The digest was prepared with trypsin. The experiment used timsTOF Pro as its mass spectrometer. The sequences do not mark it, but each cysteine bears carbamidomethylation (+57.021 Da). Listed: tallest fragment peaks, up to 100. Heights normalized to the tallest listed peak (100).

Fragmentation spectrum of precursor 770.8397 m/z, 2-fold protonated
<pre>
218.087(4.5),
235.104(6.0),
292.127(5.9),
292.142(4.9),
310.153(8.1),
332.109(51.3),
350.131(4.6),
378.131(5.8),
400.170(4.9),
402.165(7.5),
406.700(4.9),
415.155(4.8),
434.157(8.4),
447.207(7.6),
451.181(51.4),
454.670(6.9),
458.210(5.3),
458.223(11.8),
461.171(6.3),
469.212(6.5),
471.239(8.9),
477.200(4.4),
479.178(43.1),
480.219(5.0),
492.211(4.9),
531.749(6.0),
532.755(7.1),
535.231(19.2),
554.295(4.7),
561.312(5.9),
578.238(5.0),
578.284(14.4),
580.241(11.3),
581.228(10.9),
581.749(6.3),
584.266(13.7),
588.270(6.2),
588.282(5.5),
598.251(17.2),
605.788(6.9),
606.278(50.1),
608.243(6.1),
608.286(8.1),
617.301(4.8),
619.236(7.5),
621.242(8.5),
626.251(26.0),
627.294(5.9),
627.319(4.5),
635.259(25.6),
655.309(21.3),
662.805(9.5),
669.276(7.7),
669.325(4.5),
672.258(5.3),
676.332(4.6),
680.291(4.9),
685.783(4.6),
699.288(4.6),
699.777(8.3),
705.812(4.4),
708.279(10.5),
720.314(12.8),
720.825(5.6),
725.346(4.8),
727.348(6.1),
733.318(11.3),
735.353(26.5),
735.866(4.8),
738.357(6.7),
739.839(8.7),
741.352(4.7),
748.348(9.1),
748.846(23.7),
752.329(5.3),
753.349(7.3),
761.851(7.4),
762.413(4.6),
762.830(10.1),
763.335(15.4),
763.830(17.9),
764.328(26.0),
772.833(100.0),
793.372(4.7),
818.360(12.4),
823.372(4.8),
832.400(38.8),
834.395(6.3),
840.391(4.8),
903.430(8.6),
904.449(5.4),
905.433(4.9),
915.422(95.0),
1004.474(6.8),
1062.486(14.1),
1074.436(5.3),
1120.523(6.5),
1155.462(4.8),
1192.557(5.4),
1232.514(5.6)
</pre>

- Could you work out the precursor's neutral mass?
  1539.665 Da, where the mass equals 2 times (m/z − 1.00728).

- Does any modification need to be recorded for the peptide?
  No, none to report.

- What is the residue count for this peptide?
  It contains 13 residues.

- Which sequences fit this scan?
  TDDFFPYAHHPHG
ID confidence: secure, 99%

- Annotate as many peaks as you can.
  310.153 -> y3, 447.207 -> y4, 584.266 -> y5, 655.309 -> y6, 818.360 -> y7, 915.422 -> y8, 458.210 -> y8(2+), 1062.486 -> y9, 531.749 -> y9(2+), 662.805 -> y11(2+), 720.314 -> y12(2+), 332.109 -> b3, 479.178 -> b4, 626.251 -> b5, 733.318 -> b12(2+), 292.142 -> y3-18, 461.171 -> b4-18, 608.243 -> b5-18, 451.181 -> a4, 598.251 -> a5, 378.131 -> DDF internal, 606.278 -> PYAHH internal

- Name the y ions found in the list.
  y3, y4, y5, y6, y7, y8, y9, y11 and y12.

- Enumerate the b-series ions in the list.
  b3, b4, b5 and b12.

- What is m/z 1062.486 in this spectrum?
  At m/z 1062.486 the ion is y9, which denotes the last 9 residues (FPYAHHPHG), charge 1+.

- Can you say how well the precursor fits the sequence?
  The error is +7.6 ppm relative to the theoretical m/z of 770.8338.